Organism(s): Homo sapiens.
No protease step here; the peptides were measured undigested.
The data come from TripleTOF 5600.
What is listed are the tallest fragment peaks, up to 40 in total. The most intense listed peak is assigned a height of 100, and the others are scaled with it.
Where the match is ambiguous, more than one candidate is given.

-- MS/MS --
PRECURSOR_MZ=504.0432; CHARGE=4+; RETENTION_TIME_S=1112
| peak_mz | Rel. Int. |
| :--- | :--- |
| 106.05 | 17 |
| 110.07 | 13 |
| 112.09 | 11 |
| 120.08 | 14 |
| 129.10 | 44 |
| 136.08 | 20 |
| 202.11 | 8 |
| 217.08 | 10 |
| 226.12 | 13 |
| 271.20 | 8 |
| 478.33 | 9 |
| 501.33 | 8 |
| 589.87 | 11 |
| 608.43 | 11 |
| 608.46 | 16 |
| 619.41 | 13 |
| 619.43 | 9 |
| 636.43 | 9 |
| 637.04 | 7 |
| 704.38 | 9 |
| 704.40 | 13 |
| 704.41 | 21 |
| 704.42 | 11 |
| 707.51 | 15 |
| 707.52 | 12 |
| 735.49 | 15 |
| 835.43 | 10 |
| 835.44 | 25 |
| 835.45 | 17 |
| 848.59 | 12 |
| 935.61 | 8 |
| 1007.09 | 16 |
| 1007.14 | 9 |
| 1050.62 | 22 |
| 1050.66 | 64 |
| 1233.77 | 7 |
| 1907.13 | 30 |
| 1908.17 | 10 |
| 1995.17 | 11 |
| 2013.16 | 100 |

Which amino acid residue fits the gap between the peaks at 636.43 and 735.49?
Spacing 99.06 -> valine (V), residue mass 99.07.

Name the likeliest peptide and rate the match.
RRPIIVISDKMLRSLES
Estimated confidence: 0.99

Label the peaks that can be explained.
y1 (106.05), y2-H2O (217.08), b10 2+ (589.87), a5 (608.43), b5-NH3 (619.41), b5 (636.43), y6 (704.40), a6 (707.51), b6 (735.49), y7 (835.44), b7 (848.59), b8 (935.61), precursor 2+ (1007.09), b9 (1050.66), b16 (1908.17), precursor (2013.16)